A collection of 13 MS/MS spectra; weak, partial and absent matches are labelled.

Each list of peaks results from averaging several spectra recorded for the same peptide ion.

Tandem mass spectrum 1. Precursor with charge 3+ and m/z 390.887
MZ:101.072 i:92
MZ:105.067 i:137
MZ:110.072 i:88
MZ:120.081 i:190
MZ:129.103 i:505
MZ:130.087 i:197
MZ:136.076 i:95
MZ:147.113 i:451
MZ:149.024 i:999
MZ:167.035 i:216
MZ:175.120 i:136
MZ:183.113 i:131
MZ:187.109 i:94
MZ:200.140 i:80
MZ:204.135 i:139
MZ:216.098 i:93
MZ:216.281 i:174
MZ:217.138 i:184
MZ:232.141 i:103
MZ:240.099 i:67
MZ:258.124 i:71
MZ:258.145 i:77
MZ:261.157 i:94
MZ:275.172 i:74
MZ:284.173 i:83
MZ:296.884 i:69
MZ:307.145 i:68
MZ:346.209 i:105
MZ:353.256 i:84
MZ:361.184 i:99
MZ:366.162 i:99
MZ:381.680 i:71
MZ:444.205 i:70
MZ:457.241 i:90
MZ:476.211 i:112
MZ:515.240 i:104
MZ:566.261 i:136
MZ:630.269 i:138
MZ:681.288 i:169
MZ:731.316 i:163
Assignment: KKLPDDQAQK
Estimated probability: 90%
Molecular formula: C50H87N15O17
Labelled peaks:
101.072,imm. Q
129.103,b2++
130.087,y1-NH3
147.113,y1
258.145,y2-NH3
275.172,y2
346.209,y3
353.256,b3-NH3
457.241,y4-NH3

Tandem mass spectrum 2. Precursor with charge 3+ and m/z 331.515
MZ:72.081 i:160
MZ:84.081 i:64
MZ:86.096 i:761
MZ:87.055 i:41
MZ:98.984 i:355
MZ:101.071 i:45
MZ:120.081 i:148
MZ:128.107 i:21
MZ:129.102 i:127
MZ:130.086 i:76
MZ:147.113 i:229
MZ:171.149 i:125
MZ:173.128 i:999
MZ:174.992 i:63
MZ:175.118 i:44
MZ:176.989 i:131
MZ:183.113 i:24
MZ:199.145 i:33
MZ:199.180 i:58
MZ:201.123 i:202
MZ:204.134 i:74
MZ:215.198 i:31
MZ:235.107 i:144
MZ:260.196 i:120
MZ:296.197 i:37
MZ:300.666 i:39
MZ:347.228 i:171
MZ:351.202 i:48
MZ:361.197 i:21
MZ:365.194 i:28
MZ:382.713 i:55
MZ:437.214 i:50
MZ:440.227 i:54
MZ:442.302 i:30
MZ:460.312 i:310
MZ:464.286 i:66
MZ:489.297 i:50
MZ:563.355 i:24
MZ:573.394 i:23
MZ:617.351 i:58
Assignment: LDFQWRK
Estimated probability: 99%
Molecular formula: C47H69N13O11
Labelled peaks:
84.081,imm. K-NH3
86.096,imm. L/I
101.071,imm. Q
120.081,imm. F
129.102,y1-H2O
130.086,y1-NH3
147.113,y1
201.123,a2
300.666,y4-NH3++
382.713,y5++
440.227,y6++
489.297,y3
617.351,y4

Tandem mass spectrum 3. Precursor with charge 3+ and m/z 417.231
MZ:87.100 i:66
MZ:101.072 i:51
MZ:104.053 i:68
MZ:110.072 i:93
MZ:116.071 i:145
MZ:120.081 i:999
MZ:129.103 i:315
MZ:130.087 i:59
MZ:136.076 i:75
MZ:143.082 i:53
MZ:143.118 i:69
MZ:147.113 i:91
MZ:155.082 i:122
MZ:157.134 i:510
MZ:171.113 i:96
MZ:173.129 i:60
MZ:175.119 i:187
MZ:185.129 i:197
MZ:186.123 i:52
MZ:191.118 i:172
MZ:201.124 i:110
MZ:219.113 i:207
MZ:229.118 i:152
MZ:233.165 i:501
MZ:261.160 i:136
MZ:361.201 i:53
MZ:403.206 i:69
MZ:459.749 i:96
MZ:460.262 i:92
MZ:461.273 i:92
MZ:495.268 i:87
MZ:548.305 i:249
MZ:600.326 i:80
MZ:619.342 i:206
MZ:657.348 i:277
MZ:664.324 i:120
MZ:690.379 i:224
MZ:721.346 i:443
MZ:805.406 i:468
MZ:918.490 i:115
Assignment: LFALDAASGKEK
Estimated probability: 99%
Molecular formula: C56H92N14O18
Labelled peaks:
120.081,imm. F
129.103,y1-H2O
130.087,y1-NH3
143.082,AA internal
147.113,y1
157.134,AL-CO internal
185.129,AL internal
186.123,GK internal
191.118,FA-CO internal
201.124,LD-CO internal
219.113,FA internal
229.118,LD internal
233.165,a2
261.160,b2
403.206,y8++
459.749,y9++
461.273,y4
495.268,y10++
548.305,y5
619.342,y6
690.379,y7
805.406,y8
918.490,y9

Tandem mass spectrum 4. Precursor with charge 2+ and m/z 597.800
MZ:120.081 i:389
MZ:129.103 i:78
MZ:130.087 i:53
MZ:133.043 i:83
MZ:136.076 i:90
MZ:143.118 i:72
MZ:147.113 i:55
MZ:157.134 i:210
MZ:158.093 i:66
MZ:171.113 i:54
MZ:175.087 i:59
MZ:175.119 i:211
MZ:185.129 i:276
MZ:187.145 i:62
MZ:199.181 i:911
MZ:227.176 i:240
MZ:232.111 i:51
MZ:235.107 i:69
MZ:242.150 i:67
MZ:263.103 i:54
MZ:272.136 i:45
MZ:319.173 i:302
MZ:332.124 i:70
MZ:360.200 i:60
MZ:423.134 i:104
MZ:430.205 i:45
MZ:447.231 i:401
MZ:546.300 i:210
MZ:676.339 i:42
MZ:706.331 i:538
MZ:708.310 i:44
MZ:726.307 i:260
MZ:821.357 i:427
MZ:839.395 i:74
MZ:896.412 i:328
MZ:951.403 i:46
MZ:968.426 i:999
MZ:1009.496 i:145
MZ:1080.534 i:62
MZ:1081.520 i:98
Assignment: LIFDC[Carbamidomethyl]VSANR
Estimated probability: 99%
Molecular formula: C51H83N15O16S
Labelled peaks:
120.081,imm. F
133.043,imm. C(cam)
158.093,y1-NH3
175.119,y1
199.181,a2
227.176,b2
235.107,FD-CO internal
263.103,FD internal
272.136,y2-NH3
360.200,y3
423.134,FDC[Carbamidomethyl] internal
430.205,y4-NH3
447.231,y4
546.300,y5
706.331,y6
821.357,y7
951.403,y8-NH3
968.426,y8
1081.520,y9

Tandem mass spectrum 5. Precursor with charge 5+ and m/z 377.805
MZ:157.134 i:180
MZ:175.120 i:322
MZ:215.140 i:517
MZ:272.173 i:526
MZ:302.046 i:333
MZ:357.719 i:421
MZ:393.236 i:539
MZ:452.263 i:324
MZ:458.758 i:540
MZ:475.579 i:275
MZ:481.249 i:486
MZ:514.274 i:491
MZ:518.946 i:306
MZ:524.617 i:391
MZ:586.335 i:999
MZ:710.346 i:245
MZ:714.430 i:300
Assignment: LEALREEQMAKGEKPR
Estimated probability: 90%
Molecular formula: C79H137N25O26S
Labelled peaks:
175.120,y1
215.140,a2
272.173,y2
357.719,y6++
393.236,y7++
458.758,y8++
514.274,y9-NH3++
524.617,y13+++
586.335,y5
714.430,y6

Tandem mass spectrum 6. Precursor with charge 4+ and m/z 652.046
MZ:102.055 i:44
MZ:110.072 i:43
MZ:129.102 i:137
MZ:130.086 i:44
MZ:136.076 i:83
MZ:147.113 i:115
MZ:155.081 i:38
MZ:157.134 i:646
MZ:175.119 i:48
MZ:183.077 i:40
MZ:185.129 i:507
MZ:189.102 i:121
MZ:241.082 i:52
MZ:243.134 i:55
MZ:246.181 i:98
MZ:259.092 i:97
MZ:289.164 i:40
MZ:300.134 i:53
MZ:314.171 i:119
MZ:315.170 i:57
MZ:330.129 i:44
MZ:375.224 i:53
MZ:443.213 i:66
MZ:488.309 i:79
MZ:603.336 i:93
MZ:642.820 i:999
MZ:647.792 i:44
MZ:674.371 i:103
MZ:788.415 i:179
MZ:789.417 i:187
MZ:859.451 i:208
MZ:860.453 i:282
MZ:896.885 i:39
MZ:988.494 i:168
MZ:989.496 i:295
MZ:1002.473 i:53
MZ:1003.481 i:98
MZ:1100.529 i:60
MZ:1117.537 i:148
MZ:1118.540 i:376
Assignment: unknown

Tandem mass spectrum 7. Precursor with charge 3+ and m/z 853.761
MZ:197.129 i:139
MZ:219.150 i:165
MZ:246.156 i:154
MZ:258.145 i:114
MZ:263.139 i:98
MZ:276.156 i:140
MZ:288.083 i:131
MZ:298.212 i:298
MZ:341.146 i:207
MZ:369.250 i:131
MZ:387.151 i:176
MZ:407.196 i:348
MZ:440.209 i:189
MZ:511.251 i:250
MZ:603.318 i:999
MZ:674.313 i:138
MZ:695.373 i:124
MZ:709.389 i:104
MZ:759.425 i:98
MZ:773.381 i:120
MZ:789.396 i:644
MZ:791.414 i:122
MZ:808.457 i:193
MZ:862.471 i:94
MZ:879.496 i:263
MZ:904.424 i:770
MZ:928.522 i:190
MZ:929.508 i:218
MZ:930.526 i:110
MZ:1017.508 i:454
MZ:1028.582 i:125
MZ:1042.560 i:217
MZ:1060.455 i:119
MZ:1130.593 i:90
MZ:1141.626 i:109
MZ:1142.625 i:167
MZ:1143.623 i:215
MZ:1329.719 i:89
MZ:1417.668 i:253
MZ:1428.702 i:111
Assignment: LAIAPEN[Deamidated]VAYVGDDLIDWPVMEK
Estimated probability: 90%
Molecular formula: C117H179N25O37S
Labelled peaks:
197.129,PV internal
258.145,y2-H2O
263.139,YV internal
276.156,y2
288.083,GDD internal
298.212,b3
369.250,b4
387.151,VGDD internal
407.196,y3
603.318,y5
789.396,y6
862.471,b9-H2O
904.424,y7
1017.508,y8
1130.593,y9
1417.668,y12

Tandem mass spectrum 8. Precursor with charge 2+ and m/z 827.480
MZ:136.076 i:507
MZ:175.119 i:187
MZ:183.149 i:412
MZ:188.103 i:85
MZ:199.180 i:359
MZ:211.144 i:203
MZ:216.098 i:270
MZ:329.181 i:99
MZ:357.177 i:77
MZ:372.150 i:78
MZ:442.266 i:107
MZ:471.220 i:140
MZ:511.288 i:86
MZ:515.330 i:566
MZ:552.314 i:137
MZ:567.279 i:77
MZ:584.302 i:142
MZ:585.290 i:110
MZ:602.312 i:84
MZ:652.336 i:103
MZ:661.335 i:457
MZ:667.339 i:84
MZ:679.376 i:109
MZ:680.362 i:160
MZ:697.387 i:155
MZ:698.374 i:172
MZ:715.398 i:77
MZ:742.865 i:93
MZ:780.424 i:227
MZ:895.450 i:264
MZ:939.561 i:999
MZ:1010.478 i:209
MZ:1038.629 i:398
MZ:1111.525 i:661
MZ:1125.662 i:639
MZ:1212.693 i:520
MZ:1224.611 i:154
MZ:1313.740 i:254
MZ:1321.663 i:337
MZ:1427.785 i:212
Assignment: LGAN[Deamidated]LINILESLINR
Estimated probability: 80%
Other candidates: LGAN[Deamidated]LNIILESLINR (confidence 5%)
The peaks leave doubt about the order of one residue pair.
Labelled peaks, taking the likeliest candidate:
175.119,y1
329.181,a4
357.177,b4
515.330,y4
679.376,b7-H2O
680.362,b7-NH3
697.387,b7
698.374,y12-NH3++
939.561,y8-H2O

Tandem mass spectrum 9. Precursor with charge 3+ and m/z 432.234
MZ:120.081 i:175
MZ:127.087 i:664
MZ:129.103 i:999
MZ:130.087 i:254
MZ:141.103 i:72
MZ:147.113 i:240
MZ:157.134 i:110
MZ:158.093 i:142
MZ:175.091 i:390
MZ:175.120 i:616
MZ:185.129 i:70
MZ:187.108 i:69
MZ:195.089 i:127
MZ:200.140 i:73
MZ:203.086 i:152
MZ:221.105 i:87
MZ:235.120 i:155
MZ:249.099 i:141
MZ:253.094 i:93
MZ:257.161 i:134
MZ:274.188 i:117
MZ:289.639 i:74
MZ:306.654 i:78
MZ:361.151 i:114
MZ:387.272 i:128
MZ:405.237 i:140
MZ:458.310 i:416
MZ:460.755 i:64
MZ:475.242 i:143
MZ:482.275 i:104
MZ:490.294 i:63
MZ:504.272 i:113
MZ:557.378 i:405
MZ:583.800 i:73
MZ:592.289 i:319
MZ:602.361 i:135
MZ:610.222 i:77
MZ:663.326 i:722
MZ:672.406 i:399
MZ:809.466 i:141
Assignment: KN[Deamidated]NQHDVAIVR
Estimated probability: 60%
Other candidates: KNN[Deamidated]QHDVAIVR (confidence 40%)
The fragments leave the site open.
Labelled peaks, taking the likeliest candidate:
158.093,y1-NH3
175.120,y1
257.161,y2-NH3
274.188,y2
361.151,b6-NH3++
387.272,y3
405.237,y7++
458.310,y4
460.755,y8-NH3++
557.378,y5
583.800,y10++
672.406,y6
809.466,y7

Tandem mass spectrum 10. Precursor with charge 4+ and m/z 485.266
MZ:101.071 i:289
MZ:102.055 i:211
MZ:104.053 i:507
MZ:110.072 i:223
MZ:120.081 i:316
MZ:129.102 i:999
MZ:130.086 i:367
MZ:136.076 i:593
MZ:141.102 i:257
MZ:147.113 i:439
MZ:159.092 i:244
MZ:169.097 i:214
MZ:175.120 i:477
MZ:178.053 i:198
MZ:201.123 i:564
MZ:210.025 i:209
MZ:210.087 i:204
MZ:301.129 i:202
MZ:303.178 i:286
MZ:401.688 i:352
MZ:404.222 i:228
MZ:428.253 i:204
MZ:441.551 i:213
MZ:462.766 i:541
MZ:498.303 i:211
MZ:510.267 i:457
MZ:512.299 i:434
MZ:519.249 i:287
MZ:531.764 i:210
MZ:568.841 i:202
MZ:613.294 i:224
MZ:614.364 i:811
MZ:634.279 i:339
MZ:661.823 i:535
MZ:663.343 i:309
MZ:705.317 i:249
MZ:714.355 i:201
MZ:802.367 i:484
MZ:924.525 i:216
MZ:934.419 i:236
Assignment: KRIVQSPDVIPADSEAGR
Estimated probability: 90%
Molecular formula: C82H140N26O28
Labelled peaks:
101.071,imm. Q
102.055,imm. E
175.120,y1
303.178,y3
401.688,y8++
428.253,IVQS internal
462.766,b8++
512.299,b9++
519.249,y5
568.841,b10++
634.279,y6
705.317,y7
802.367,y8
924.525,b8

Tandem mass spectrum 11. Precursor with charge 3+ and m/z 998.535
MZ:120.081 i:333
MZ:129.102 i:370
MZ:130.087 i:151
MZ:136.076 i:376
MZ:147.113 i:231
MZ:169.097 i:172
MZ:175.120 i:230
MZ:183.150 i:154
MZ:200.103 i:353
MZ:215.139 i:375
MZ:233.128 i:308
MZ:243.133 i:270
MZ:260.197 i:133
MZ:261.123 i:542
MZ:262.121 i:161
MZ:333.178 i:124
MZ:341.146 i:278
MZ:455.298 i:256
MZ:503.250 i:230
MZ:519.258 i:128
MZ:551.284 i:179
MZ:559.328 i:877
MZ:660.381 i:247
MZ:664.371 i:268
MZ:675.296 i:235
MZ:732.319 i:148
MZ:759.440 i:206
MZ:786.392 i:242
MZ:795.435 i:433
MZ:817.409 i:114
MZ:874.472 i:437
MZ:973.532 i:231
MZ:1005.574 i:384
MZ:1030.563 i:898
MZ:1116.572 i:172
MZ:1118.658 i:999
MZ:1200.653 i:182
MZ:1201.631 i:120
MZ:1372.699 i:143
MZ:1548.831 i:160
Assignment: KLNVPEN[Deamidated]PIIPYIEGDGIGVDVTPAMLK
Estimated probability: 85%
Other candidates: KLN[Deamidated]VPENPIIPYIEGDGIGVDVTPAMLK (confidence 5%)
The fragments leave the site open.
Molecular formula: C136H221N31O42S
Labelled peaks, taking the likeliest candidate:
129.102,y1-H2O
130.087,y1-NH3
136.076,imm. Y
147.113,y1
260.197,y2
455.298,b4
503.250,PYIE internal
559.328,y5
660.381,y6
664.371,b6-NH3
675.296,PYIEGD internal
759.440,y7
874.472,y8
973.532,y9
1030.563,y10
1200.653,y12
1372.699,y14

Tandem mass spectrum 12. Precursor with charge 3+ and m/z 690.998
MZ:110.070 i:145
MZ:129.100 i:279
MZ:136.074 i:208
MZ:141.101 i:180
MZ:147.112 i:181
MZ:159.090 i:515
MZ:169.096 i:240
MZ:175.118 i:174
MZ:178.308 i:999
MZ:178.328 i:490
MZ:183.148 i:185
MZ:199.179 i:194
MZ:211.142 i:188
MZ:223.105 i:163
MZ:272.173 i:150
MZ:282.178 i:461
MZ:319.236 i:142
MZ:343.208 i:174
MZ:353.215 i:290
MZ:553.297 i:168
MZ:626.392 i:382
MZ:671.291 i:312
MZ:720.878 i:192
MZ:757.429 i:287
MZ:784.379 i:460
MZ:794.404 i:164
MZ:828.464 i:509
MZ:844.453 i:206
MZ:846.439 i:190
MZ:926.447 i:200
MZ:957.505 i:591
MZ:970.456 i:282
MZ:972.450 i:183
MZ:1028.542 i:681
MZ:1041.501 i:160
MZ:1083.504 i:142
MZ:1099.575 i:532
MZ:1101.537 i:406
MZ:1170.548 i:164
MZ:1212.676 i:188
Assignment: KSGPEMASLEAWLEEHEK
Estimated probability: 90%
Molecular formula: C90H139N23O31S
Labelled peaks:
110.070,imm. H
129.100,y1-H2O
147.112,y1
159.090,imm. W
671.291,y5
784.379,y6
970.456,y7
1041.501,y8
1083.504,b11-H2O
1101.537,b11
1170.548,y9

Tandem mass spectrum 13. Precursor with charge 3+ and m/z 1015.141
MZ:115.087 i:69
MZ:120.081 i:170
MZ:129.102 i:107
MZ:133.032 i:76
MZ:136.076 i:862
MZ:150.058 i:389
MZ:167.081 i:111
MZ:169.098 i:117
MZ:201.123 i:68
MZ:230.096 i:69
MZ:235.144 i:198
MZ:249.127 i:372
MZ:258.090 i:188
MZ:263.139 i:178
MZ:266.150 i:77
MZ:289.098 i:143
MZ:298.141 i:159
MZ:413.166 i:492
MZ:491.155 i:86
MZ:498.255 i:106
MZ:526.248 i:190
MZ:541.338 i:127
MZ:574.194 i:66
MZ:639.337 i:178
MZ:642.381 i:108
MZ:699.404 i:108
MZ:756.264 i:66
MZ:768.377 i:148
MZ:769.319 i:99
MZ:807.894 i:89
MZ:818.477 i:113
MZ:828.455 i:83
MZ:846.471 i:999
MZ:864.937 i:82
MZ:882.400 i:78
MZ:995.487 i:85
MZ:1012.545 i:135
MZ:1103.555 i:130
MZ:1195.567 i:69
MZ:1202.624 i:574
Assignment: KLAEVTGFPC[Carbamidomethyl]VPAEDLIEATSDC[Carbamidomethyl]GAYVM
Estimated probability: 90%
Molecular formula: C132H207N31O45S3
Labelled peaks:
120.081,imm. F
136.076,imm. Y
150.058,y1
169.098,PA internal
201.123,VT internal
230.096,PC[Carbamidomethyl]-CO internal
235.144,YV-CO internal
249.127,y2
258.090,PC[Carbamidomethyl] internal
263.139,YV internal
289.098,C[Carbamidomethyl]GA internal
298.141,PAE internal
413.166,PAED internal
526.248,PAEDL internal
541.338,b5
639.337,PAEDLI internal
642.381,b6
699.404,b7
807.894,b15++
818.477,a8
828.455,b8-H2O
846.471,b8
1103.555,b10
1202.624,b11

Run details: The material is from Escherichia coli. Fragmentation | HCD.